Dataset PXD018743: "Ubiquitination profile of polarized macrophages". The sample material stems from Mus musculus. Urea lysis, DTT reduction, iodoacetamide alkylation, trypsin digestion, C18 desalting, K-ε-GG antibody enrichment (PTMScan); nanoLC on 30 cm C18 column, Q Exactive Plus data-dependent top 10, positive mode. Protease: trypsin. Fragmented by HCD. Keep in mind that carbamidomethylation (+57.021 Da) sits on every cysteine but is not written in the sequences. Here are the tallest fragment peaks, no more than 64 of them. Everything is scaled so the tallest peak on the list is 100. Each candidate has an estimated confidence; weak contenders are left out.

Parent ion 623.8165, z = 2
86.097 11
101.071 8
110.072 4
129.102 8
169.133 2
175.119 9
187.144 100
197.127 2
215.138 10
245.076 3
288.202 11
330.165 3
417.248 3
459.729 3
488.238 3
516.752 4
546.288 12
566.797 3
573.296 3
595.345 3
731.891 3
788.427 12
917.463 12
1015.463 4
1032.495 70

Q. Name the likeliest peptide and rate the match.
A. TIDEK(gg)EELR [confident]

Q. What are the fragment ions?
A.
175.119 → y1+
288.202 → y2+
417.248 → y3+
546.288 → y4+
788.427 → y5+
917.463 → y6+
1032.495 → y7+
516.752 → y7++
573.296 → y8++
215.138 → b2+
330.165 → b3+
1015.463 → y7-NH3+
197.127 → b2-H2O+
187.144 → a2+
245.076 → int DE
86.097 → imm. L/I

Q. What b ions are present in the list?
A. b2 and b3.

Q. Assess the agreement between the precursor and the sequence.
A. Referenced to the computed m/z of 623.8173, the error is -1.3 ppm.